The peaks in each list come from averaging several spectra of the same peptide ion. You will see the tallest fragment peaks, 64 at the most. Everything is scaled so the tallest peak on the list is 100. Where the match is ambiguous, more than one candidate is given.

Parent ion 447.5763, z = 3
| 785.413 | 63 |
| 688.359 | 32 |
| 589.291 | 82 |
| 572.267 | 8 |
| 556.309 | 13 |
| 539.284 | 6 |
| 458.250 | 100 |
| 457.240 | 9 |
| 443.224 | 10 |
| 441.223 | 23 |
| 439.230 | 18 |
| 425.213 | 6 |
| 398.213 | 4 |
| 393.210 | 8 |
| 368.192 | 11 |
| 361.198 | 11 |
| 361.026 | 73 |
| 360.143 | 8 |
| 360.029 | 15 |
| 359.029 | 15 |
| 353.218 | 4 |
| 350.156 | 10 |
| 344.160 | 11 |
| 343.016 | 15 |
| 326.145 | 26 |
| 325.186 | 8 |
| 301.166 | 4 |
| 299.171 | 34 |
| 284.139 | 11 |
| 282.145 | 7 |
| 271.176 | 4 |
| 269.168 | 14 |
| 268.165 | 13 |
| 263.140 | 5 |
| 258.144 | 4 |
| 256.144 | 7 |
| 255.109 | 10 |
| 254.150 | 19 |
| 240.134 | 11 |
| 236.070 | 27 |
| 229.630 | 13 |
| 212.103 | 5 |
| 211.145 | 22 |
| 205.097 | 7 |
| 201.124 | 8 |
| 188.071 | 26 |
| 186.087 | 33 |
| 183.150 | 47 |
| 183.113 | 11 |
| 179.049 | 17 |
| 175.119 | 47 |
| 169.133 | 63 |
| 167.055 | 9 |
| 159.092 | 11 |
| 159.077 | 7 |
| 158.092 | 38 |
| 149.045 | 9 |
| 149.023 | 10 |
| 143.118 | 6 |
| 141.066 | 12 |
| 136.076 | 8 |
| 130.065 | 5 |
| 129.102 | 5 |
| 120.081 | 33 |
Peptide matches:
#1 NAISAVPVMPWR	very high
Modified residues: none; Chemical formula: C61H97N17O15S; Calculated mass: 1339.7071 Da; Intensity explained: 54%; Bond coverage: 9 of 11
Interpreted peaks: 458.250: y3, 589.291: y4, 785.413: y6, 175.119: y1, 158.092: a2, 299.171: b3, 186.087: b2, 688.359: y5, 441.223: y3-NH3, 439.230: b5-H2O, 229.630: y3^2, 556.309: b6, 268.165: int AVP, 141.066: int SA-H2O, 284.139: int PW, 240.134: int SAV-H2O, 361.198: y2, 159.092: imm(W), 183.113: int IS-H2O, 368.192: b4-H2O, 457.240: b5, 572.267: y4-NH3, 201.124: int IS, 393.210: y6^2, 256.144: int PW-CO, 159.077: int SA, 282.145: b3-NH3, 539.284: b6-NH3, 271.176: a3, 258.144: int SAV

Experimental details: The material is from Escherichia coli. Ion dissociation was performed by HCD.